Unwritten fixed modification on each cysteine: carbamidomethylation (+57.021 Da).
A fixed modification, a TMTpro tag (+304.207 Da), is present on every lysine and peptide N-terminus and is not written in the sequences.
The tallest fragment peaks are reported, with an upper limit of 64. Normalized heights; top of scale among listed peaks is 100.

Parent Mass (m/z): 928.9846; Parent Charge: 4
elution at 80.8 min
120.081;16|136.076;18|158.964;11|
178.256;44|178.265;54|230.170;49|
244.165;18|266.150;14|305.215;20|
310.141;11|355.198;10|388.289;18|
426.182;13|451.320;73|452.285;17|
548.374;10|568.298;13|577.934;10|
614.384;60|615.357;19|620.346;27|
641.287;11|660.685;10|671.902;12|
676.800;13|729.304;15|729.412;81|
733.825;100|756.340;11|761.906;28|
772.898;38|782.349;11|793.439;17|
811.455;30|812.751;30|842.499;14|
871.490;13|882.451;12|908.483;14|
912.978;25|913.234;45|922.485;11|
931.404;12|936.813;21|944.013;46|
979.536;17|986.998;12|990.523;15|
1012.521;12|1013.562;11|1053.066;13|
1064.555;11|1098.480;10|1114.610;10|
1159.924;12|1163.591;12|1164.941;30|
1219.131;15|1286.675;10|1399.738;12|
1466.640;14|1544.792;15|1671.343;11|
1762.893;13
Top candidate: FSKEEIDQM[Oxidation]FAAFPPDVTGNLDYK and a sodium ion in place of a proton (+21.982 Da), position not fixed by the fragments [fairly confident]
Neutral mass: 3711.909 Da
Fragment ions: 451.320 = y1, 614.384 = y2, 729.412 = y3, 842.499 = y4, 1013.562 = y6, 1114.610 = y7, 1544.792 = y11, 772.898 = y11++, 1762.893 = y13, 452.285 = b1, 615.357 = b5++, 671.902 = b6++, 793.439 = b8++, 912.978 = p-CH4SO++++, 120.081 = imm F, 136.076 = imm Y, 305.215 = intact tag, 913.234 = p-CH4SO++++ 13C

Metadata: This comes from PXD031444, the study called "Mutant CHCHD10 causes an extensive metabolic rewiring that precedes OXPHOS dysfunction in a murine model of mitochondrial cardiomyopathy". Sampled organism(s): Mus musculus. Experimental condition: material: heart. Digestion protease: trypsin. The spectra come from Orbitrap Fusion Lumos, and fragmentation was by HCD.